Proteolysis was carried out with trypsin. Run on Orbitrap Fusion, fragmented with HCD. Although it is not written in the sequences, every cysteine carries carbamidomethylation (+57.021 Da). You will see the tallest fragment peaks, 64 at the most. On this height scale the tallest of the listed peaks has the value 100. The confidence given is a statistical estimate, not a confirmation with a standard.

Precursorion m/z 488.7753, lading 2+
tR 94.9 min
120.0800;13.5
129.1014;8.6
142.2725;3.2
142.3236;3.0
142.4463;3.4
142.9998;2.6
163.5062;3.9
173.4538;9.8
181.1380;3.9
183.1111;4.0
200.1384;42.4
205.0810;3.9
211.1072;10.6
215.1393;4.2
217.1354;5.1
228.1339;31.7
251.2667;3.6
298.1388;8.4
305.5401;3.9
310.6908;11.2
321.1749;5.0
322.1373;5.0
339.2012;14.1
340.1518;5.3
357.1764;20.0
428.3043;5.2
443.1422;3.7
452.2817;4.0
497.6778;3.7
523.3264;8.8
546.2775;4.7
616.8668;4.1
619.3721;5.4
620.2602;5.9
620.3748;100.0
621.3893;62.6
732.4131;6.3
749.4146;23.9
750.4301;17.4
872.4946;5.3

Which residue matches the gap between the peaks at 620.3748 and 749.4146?
The spacing comes out at 129.0398. That corresponds to glutamate (E), residue mass 129.0426.

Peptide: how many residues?
A total of 9 residues.

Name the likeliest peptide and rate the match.
NLEPALPGR[Label:13C(6)15N(4)]
Conf.: very high, 99%

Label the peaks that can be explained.
339.2012  y3
452.2817  y4
523.3264  y5
620.3748  y6
310.6908  y6^2
749.4146  y7
228.1339  b2
357.1764  b3
211.1072  b2-NH3
340.1518  b3-NH3
200.1384  a2
298.1388  internal EPA

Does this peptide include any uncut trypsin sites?
No.

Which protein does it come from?
Mortality factor 4-like protein 2 (MORF4L2, Q15014), residues 50 to 58.

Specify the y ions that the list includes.
y3, y4, y5, y6 and y7.

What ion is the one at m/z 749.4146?
The signal at m/z 749.4146 is annotated y7: the last 7 residues (EPALPGR), charge 1+.